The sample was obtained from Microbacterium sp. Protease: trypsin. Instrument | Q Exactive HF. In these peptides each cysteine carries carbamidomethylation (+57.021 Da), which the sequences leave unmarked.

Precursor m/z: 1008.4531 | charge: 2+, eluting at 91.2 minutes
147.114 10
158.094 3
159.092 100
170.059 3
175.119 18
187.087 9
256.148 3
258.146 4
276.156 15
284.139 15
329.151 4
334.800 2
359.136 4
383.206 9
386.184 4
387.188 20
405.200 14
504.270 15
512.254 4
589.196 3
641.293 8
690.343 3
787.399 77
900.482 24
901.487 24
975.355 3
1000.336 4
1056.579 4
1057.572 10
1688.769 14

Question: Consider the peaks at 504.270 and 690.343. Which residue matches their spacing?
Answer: A gap of 186.073 fits tryptophan (W), residue mass 186.079.

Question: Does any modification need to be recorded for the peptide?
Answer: No, there is none to report.

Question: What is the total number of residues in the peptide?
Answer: 18 residues.

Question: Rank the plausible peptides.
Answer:
1. AAWGDDDDNGVLPWVEEK, probability 0.99

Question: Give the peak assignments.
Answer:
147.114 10 y1
158.094 3 ?
159.092 100 W immonium
170.059 3 ?
175.119 18 ?
187.087 9 ?
256.148 3 int. PW-CO
258.146 4 y2-H2O
276.156 15 y2
284.139 15 int. PW
329.151 4 ?
334.800 2 ?
359.136 4 int. WGD
383.206 9 ?
386.184 4 b4
387.188 20 y3-H2O
405.200 14 y3
504.270 15 y4
512.254 4 int. PWVE
589.196 3 ?
641.293 8 int. PWVEE
690.343 3 y5
787.399 77 y6
900.482 24 y7
901.487 24 y7 13C
975.355 3 ?
1000.336 4 b10-NH3
1056.579 4 y9
1057.572 10 ?
1688.769 14 ?

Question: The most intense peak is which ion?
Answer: At m/z 159.092: W immonium, corresponding to the immonium ion of tryptophan.